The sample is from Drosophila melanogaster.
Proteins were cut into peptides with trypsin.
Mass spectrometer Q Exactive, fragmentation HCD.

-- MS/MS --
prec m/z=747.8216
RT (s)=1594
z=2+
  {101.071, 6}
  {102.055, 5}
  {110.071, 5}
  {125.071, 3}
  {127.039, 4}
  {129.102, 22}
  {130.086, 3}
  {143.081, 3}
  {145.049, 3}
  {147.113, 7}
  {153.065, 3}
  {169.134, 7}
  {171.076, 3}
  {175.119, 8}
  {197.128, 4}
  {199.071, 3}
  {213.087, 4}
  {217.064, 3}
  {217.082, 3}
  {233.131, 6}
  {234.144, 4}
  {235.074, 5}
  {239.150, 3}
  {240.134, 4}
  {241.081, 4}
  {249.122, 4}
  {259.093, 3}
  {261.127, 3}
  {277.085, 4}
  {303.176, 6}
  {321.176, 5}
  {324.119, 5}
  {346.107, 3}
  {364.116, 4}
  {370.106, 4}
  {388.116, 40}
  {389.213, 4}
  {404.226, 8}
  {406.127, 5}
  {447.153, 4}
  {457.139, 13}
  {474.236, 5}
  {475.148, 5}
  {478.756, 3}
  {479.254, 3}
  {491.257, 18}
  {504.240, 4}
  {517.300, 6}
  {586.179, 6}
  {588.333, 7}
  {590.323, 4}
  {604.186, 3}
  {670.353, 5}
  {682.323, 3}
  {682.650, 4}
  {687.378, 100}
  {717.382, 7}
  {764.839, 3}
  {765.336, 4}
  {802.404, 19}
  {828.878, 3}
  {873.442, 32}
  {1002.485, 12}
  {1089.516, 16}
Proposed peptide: EEM(+15.99)SEADPVSTQR
Match probability: 99%
Mods: oxidation on M3; Molecular formula: C58H95N17O27S; Theoretical neutral mass: 1493.6304 Da; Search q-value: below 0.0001; Observed mass: 1493.629 Da
Fragment annotation: immonium Q 101.071; a1 102.055; int(PV-CO) 169.134; y1 175.119; int(PV) 197.128; int(SE-H2O) 199.071; int(DP) 213.087; int(M(+15.99)S-H2O) 217.064; int(SE) 217.082; int(M(+15.99)S) 235.074; b2-H2O 241.081; b2 259.093; int(EM(+15.99)) 277.085; y2 303.176; int(EM(+15.99)S-H2O) 346.107; int(EM(+15.99)S) 364.116; b3-H2O 388.116; y3 404.226; b3 406.127; b4-H2O 475.148; y4 491.257; y5 590.323; b5-H2O 604.186; y6-NH3 670.353; y6 687.378; y7 802.404; y8 873.442; y9 1002.485; y10 1089.516